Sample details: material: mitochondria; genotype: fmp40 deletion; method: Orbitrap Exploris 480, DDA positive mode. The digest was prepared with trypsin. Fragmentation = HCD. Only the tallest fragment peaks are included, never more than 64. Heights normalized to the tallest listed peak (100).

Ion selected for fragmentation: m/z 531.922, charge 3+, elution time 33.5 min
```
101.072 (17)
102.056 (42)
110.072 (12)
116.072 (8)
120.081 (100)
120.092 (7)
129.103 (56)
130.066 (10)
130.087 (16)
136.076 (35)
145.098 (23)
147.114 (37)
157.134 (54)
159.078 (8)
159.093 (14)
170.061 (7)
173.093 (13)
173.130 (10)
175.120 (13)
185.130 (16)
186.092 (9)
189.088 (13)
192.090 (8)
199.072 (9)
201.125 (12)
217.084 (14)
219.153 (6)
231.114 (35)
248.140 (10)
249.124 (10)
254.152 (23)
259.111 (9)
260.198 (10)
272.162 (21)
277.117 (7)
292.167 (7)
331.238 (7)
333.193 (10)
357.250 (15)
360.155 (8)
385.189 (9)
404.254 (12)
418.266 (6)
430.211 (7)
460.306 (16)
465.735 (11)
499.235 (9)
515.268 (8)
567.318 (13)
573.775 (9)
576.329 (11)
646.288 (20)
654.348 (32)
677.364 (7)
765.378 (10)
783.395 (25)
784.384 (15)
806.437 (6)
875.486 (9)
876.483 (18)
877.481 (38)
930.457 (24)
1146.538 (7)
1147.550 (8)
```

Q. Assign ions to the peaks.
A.
- 147.114: y1
- 404.254: y3
- 567.318: y4
- 654.348: y5
- 783.395: y6
- 930.457: y7
- 465.735: y7^2
- 1146.538: y9
- 573.775: y9^2
- 129.103: y1-18
- 130.087: y1-17
- 130.066: y2-17^2
- 765.378: y6-18
- 259.111: b2-17
- 360.155: b3-17
- 430.211: b4-18
- 646.288: b6-18
- 101.072: a1
- 248.140: a2
- 102.056: imm(E)
- 120.081: imm(F)
- 136.076: imm(Y)
- 1147.550: y9 13C

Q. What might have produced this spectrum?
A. QFTASEFESYKEK (prob. 99%)